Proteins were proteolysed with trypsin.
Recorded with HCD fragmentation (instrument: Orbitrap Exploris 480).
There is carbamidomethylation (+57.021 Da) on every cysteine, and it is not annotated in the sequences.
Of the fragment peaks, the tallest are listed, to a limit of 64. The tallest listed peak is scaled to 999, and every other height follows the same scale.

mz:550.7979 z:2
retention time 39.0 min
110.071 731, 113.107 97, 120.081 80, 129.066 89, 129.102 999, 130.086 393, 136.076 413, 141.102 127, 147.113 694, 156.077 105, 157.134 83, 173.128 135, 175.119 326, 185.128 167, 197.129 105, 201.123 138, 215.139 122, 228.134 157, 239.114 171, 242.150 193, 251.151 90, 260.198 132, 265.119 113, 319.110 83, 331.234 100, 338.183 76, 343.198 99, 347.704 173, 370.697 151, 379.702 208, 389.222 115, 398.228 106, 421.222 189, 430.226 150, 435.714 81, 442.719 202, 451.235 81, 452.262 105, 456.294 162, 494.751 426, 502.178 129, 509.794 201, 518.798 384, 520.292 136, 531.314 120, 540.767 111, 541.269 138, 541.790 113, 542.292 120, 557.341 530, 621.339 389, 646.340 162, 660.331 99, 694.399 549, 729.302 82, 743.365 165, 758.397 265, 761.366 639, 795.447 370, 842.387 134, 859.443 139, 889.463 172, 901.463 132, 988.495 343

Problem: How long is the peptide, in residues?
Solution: It has 10 residues.

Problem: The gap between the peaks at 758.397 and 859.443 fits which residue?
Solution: Gap of 101.046 observed, consistent with residue mass 101.048 for threonine (T).

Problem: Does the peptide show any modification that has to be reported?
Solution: Yes, report oxidation on M9.

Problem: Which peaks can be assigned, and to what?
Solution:
m/z 175.119: y1
m/z 421.222: y3
m/z 520.292: y4
m/z 621.339: y5
m/z 758.397: y6
m/z 379.702: y6²⁺
m/z 859.443: y7
m/z 430.226: y7²⁺
m/z 129.066: b2
m/z 242.150: b3
m/z 343.198: b4
m/z 456.294: y4-CH4SO
m/z 557.341: y5-CH4SO
m/z 694.399: y6-CH4SO
m/z 347.704: y6-CH4SO²⁺
m/z 370.697: y6-H2O²⁺
m/z 795.447: y7-CH4SO
m/z 398.228: y7-CH4SO²⁺
m/z 518.798: parent-CH4SO²⁺
m/z 541.790: parent-H2O²⁺
m/z 338.183: HTV internal
m/z 110.071: immonium H
m/z 542.292: parent-H2O²⁺+i

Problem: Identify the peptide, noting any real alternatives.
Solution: GALTHTVVM(+15.99)R
Chance of being right: 99%